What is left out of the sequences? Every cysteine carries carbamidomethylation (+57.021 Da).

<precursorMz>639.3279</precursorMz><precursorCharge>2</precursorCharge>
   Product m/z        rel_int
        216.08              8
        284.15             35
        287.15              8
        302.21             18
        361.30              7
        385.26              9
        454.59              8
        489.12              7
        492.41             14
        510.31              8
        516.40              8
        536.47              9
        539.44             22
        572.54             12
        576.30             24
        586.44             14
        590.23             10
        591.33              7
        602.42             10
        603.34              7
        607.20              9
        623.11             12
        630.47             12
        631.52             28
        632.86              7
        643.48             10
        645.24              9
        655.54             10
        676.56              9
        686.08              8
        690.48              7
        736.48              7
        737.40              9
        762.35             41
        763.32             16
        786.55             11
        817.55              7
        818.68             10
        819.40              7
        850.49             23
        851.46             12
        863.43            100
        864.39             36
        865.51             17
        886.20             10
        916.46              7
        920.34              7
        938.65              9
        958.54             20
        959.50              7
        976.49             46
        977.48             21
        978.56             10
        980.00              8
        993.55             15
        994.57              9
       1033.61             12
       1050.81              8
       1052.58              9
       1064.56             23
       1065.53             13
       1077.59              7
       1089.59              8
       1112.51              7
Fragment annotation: 576.30 = y5, 762.35 = y6 +W, 863.43 = y7 +T, 976.49 = y8 +I, 1089.59 = y9 +I, 302.21 = b3 +STI, 516.40 = b5 +IT, 958.54 = y8-H2O, 284.15 = b3-H2O, 630.47 = parent-H2O^2, 763.32 = y6 isotope, 864.39 = y7 isotope, 977.48 = y8 isotope
Match: STIITWSENAR, probability 99%
Mods: none
Monoisotopic mass: 1276.6412 Da
Precursor mass error: +0.1 ppm
Cleavages seen: 5 of 10
Species: Homo sapiens
Precursor neutral mass: 1276.641 Da
Cleavage: one end was not made by the enzyme
Stretches of unproven order: S1-T2, S7-R11

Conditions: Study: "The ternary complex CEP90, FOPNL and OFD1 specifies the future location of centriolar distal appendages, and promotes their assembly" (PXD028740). The sample was sourced from Homo sapiens. Recorded for this sample: strain: HEK293 Flp-In T-REx; material: centrosome-nucleus complexes; extract: streptavidin pull-down (BioID). Digestion protease: trypsin. Note that the data were acquired on Orbitrap Fusion with CID fragmentation. Low-resolution MS/MS; allow 0.5 m/z on fragment masses.